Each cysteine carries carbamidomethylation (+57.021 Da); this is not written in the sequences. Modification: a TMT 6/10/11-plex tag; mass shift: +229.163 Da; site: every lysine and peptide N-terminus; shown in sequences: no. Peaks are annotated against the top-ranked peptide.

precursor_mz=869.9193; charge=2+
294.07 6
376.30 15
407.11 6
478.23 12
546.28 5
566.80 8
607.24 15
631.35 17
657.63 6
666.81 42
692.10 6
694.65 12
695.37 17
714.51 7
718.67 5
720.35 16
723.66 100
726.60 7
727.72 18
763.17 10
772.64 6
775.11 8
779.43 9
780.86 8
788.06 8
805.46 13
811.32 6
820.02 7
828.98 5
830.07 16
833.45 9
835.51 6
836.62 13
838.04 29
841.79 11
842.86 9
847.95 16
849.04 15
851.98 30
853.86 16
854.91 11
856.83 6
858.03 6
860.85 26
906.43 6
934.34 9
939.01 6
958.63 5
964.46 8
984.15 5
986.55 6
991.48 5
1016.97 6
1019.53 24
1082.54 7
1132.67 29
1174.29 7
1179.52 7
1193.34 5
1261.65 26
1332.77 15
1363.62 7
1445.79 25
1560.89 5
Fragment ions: b_10 = 1132.67, b_11 = 1261.65, precursor-H2O++ = 860.85, b_13 = 1445.79, b_9 = 1019.53, y_6 = 720.35, b_12 = 1332.77, y_5 = 607.24, b_7 = 805.46, y_4 = 478.23, y_8 = 934.34, y_7 = 833.45, y_11 = 1179.52, y_2 = 294.07, y_3 = 407.11, b_8 = 906.43, b_14 = 1560.89, a_9 = 991.48
Candidates, best first:
1) DGSASGTTLLEALDC 0.99
Mods: only the fixed ones
Calculated monoisotopic mass: 1737.8294 Da
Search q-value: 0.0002
Measured neutral mass: 1737.824 Da
Specificity: one end was not made by the enzyme
Residues the ladder does not order: D1-A4, S5-T7

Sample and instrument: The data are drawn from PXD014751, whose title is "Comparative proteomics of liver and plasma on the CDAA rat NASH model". Sample source (organism): Rattus norvegicus. Liver homogenised, or plasma depleted of six abundant proteins; SDS denaturation, TCEP/iodoacetamide, acetone precipitation, trypsin/LysC digest, TMT labelling, high-pH reversed-phase fractionation into 8 fractions; nanoLC C18 75 cm, Orbitrap Fusion Lumos SPS-MS3. Sample conditions: strain: Han Wistar (RjHan:WI); time: 12 weeks on diet; diet: CDAA and CSAA animals mixed in one TMT plex. enzyme=trypsin. Mass spectrometer: Orbitrap Fusion Lumos. Fragmentation method: CID. The fragment scans are low resolution (about ±0.5 m/z).